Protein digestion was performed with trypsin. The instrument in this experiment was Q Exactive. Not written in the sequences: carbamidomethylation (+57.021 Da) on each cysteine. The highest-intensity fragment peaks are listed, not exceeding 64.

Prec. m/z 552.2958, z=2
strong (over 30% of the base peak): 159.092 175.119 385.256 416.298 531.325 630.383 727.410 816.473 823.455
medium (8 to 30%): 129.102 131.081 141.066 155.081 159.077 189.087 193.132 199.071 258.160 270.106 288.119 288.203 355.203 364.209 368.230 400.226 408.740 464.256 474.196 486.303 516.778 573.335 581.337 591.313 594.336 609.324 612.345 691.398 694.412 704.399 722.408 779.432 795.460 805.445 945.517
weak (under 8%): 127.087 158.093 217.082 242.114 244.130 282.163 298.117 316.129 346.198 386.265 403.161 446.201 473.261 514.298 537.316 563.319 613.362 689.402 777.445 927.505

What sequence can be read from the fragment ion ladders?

From precursor m/z 552.2958 and charge 2+, the neutral mass comes to 1102.577 Da.

y series, C-terminal end first, starting from the mass of water plus a proton (19.018):
y1 175.119: +156.101 = R
y2 288.203: +113.084 = L/I
y3 416.298: +128.095 = K
y4 531.325: +115.027 = D
y6 816.473: +285.148 = possibly E + R, or V + W
y7 945.517: +129.044 = E
Taking the last y ion from MH+ leaves 158.07 = possibly A + S, or G + T

In the b series, reading runs from the N-terminus and begins at a proton (1.007):
b2 159.077: +158.070 = possibly A + S, or G + T
b3 288.119: +129.042 = E
b4 474.196: +186.077 = W

Given the precursor mass, the b ion at 474.196 and the y ion at 531.325 break bonds that are 99.07 apart: V

Partial sequence: [158.070]EWVDKLR. Any L could be I.

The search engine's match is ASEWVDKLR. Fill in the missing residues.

Gap 158.070 -> AS (158.069)
Total: 1102.577 Da calculated, 1102.577 Da from the precursor.

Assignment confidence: 99%
Peaks accounted for:
531.33  y4
816.47  y6
416.30  y3
175.12  y1
159.09  imm(W)
408.74  y6(2+)
464.26  y7-H2O(2+)
270.11  b3-H2O
516.78  y8(2+)
945.52  y7
288.20  y2
159.08  b2
141.07  b2-H2O
131.08  a2
400.23  y6-NH3(2+)
199.07  SE-H2O internal
189.09  SE-CO internal
288.12  b3
474.20  b4
613.36  y5-NH3
316.13  EW internal
217.08  SE internal
514.30  y4-NH3
403.16  SEW internal
473.26  y7(2+)
244.13  DK internal
927.51  y7-H2O
158.09  y1-NH3
298.12  EW-H2O internal
446.20  a4